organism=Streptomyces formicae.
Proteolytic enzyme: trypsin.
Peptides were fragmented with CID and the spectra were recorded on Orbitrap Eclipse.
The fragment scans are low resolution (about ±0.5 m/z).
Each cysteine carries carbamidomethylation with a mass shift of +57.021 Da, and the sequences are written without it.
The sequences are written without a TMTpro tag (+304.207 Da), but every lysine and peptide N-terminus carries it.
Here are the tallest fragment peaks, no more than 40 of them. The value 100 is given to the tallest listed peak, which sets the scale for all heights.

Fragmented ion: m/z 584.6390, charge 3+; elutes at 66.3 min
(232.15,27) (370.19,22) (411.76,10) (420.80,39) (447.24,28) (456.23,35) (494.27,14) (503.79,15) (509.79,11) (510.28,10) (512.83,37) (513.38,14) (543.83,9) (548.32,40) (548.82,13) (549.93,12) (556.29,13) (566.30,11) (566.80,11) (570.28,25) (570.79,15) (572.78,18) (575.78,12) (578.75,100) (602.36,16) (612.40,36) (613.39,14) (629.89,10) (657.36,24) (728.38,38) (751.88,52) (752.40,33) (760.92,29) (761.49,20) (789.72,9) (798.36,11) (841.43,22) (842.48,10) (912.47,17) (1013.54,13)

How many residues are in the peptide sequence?
A total of 13 residues.

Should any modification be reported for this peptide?
No modification to report.

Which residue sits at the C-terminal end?
The residue is arginine (R).

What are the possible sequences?
1) APEHTALAYFDGR [0.99]

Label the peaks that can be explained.
232.15  y2
370.19  b4 2+
420.80  b5 2+
447.24  b6-H2O 2+
456.23  b6 2+
494.27  y4
503.79  b7-H2O 2+
512.83  b7 2+
548.32  b8 2+
566.80  y10-H2O 2+
575.78  y10 2+
578.75  parent-H2O 3+
602.36  b3
629.89  b9 2+
657.36  y5
728.38  y6
751.88  b11-H2O 2+
760.92  b11 2+
789.72  b12 2+
841.43  y7
842.48  y7 M+1
912.47  y8
1013.54  y9

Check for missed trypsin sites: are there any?
No missed cleavages.

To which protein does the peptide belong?
Long-chain-fatty-acid--CoA ligase (KY5_1551c, A0A291Q4E0), residues 42 to 54.

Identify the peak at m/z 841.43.
The ion at m/z 841.43 is y7, corresponding to the last 7 residues (LAYFDGR), charge 1+.

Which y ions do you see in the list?
y2, y4, y5, y6, y7, y8, y9 and y10.